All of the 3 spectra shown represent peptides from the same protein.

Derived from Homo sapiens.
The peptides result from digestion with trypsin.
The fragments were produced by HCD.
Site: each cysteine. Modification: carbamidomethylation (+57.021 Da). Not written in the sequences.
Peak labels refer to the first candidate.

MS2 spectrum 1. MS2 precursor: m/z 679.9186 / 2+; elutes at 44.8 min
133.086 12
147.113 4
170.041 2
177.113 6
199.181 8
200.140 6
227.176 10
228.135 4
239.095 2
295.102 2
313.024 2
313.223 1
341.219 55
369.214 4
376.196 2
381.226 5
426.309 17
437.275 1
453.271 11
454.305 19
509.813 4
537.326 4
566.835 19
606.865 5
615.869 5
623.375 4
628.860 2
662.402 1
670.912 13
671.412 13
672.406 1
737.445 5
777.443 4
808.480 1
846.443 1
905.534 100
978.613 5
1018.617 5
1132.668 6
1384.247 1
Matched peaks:
y1 +K 147.113
y3 +PH 381.226
y4 +R 537.326
y6 +SL 737.445
y7 +A 808.480
y8 +P 905.534
y8++ 453.271
y9 +L 1018.617
y9++ 509.813
y10 +N 1132.668
y10++ 566.835
y11++ +L 623.375
b2 +LL 227.176
b3 +N 341.219
b4 +L 454.305
b9 978.613
b11++ +PH 606.865
b4-NH3 437.275
a2 199.181
a3 313.223
a4 426.309
p-H2O++ 670.912
int. LN-CO 200.140
int. LN 228.135
int. LPAS 369.214
p-H2O++ M+1 671.412
ID: LLNLPASLRPHK [99%]

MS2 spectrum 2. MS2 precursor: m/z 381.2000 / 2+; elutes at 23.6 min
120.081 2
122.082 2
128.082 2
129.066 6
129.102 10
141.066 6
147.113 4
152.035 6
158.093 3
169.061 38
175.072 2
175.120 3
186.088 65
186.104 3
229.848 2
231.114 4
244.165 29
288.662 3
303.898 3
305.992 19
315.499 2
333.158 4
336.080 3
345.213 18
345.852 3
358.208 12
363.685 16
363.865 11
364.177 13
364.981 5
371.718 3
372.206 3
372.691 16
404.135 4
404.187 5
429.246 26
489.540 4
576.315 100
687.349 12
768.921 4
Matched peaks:
y1 +K 147.113
y2 +P 244.165
y3 +N 358.208
y4 +A 429.246
y5 +F 576.315
y5++ 288.662
b2 +GQ 186.088
b3 +F 333.158
b4 +A 404.187
y1-H2O 129.102
y6-NH3 687.349
b2-NH3 169.061
a2 158.093
p-NH3++ 372.691
imm(F) 120.081
ID: GQFANPK [98%]

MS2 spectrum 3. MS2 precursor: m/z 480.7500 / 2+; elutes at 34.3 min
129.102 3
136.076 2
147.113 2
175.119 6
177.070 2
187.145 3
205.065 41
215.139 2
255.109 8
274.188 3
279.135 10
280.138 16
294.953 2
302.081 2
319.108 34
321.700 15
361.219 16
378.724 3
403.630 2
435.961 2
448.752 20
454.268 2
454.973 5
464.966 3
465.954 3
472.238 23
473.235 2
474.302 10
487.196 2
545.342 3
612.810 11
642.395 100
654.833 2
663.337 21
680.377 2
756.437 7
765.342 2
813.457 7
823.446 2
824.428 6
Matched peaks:
y1 +R 175.119
y2 +V 274.188
y3 +S 361.219
y4 +L 474.302
y5 +A 545.342
y6 +P 642.395
y6++ 321.700
y7 +N 756.437
y7++ 378.724
y8 +G 813.457
b2 +M[Oxidation]G 205.065
b3 +N 319.108
b5 +PA 487.196
b3-CH4SO 255.109
b3-NH3 302.081
a2 177.070
p-CH4SO++ 448.752
p-NH3++ 472.238
ID: M[Oxidation]GNPALSVR [99%]

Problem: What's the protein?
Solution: Trafficking protein particle complex subunit 9 (TRAPPC9, Q96Q05).

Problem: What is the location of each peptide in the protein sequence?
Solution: MGNPALSVR (474-482), LLNLPASLRPHK (545-556), GQFANPK (958-964).

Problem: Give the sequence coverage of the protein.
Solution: Out of 1148 residues, 28; that is 2%.